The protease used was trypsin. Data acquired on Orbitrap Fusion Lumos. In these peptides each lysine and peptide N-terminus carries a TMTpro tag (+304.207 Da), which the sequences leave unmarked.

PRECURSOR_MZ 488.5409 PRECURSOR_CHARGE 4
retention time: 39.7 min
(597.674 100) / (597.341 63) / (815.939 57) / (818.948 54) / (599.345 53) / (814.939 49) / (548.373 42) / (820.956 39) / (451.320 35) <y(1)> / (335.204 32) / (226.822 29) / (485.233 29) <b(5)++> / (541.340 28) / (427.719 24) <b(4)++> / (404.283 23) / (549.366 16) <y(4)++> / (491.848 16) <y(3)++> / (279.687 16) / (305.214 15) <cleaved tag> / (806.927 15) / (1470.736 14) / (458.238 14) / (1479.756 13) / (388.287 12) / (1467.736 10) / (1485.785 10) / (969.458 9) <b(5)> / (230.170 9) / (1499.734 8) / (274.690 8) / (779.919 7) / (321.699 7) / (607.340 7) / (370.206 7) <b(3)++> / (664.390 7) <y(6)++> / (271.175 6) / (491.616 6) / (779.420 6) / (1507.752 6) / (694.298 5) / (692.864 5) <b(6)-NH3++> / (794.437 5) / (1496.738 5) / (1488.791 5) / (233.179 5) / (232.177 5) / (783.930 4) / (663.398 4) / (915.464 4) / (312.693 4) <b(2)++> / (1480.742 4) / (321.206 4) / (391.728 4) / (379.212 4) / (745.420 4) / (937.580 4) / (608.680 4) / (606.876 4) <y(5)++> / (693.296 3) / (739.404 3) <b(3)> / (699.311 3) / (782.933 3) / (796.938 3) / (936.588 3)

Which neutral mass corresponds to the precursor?
A neutral mass of 1950.134 Da follows from (m/z − 1.00728) × 4.

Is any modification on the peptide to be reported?
Negative.

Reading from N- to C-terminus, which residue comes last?
Lysine, symbol K.

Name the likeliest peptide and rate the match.
YRDDDKVK (almost certain)